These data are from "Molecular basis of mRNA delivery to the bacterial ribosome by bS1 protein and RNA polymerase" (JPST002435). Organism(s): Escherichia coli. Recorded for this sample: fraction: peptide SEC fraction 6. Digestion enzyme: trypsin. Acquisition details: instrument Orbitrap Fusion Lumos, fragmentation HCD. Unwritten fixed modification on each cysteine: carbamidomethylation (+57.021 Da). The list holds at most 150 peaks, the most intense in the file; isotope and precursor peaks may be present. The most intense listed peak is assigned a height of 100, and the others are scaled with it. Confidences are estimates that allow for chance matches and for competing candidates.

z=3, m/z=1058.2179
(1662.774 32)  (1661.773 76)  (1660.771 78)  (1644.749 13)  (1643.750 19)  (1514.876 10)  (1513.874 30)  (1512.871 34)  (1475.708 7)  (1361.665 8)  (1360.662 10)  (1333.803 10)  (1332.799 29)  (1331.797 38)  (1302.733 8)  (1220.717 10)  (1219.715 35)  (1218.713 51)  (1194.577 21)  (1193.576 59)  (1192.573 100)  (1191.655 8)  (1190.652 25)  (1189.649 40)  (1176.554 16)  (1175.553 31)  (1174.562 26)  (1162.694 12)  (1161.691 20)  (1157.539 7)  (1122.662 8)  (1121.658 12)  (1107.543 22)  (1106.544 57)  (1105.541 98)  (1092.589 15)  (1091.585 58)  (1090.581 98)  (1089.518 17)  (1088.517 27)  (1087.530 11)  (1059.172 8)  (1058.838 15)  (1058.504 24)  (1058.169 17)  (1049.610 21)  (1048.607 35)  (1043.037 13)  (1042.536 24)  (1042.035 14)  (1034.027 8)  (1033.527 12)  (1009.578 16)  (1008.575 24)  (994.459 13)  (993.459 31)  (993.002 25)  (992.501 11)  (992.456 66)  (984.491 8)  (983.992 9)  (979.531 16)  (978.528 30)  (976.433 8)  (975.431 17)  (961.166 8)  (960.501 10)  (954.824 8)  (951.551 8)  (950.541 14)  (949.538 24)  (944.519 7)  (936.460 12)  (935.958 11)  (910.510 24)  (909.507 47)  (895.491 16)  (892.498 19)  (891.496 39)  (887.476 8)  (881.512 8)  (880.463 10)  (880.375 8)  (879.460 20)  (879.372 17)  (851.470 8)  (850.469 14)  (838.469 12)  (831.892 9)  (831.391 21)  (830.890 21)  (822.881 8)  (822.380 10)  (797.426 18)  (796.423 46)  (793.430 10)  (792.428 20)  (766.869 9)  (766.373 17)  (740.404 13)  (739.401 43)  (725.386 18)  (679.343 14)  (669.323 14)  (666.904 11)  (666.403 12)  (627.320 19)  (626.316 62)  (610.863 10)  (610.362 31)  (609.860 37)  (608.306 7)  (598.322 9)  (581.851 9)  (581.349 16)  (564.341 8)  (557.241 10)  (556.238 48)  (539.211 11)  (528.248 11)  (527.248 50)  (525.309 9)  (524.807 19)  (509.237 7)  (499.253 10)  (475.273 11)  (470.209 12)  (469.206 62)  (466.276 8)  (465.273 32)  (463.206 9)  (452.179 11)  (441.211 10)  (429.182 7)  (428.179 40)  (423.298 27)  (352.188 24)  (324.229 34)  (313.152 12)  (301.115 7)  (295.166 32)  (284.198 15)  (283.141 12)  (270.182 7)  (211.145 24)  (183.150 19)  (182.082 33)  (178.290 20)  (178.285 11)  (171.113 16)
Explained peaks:
* 182.082 = y(1)
* 270.182 = int(VLG)
* 283.141 = int(PAN)
* 284.198 = int(LGL)
* 295.166 = y(2)
* 301.115 = int(NGE)
* 313.152 = int(PSQ)
* 324.229 = int(PII)
* 352.188 = y(3)
* 423.298 = int(PIIV)
* 428.179 = int(PSQD)
* 429.182 = int(PSQD) iso1
* 463.206 = b(4)
* 465.273 = y(4)
* 466.276 = y(4) iso1
* 469.206 = int(PANGE)
* 470.209 = int(PANGE) iso1
* 527.248 = int(PSQDV)
* 528.248 = int(PSQDV) iso1
* 564.341 = y(5)
* 626.316 = int(PSQDVV)
* 627.320 = int(PSQDVV) iso1
* 879.372 = b(8)
* 880.375 = b(8) iso1
* 975.431 = b(9)-NH3
* 976.433 = b(9)-NH3 iso1
* 992.456 = b(9)
* 993.459 = b(9) iso1
* 994.459 = b(9) iso2
* 1087.530 = b(10)-H2O
* 1088.517 = b(10)-NH3
* 1089.518 = b(10)-NH3 iso1
* 1090.581 = y(10)
* 1091.585 = y(10) iso1
* 1092.589 = y(10) iso2
* 1105.541 = b(10)
* 1106.544 = b(10) iso1
* 1107.543 = b(10) iso2
* 1174.562 = b(11)-H2O
* 1175.553 = b(11)-NH3
* 1176.554 = b(11)-NH3 iso1
* 1189.649 = y(11)
* 1190.652 = y(11) iso1
* 1191.655 = y(11) iso2
* 1192.573 = b(11)
* 1193.576 = b(11) iso1
* 1194.577 = b(11) iso2
* 1302.733 = y(12)
* 1360.662 = b(13)
* 1361.665 = b(13) iso1
* 1512.871 = y(14)
* 1513.874 = y(14) iso1
* 1514.876 = y(14) iso2
* 1643.750 = b(16)-NH3
* 1644.749 = b(16)-NH3 iso1
* 1660.771 = b(16)
* 1661.773 = b(16) iso1
* 1662.774 = b(16) iso2
Proposed sequence: ALMM[Oxidation]STNNILSPANGEPIIVPSQDVVLGLY (confidence 0.50); alternatively ALM[Oxidation]MSTNNILSPANGEPIIVPSQDVVLGLY (confidence 0.45)
The fragments leave the site open.
Measured neutral mass: 3171.632 Da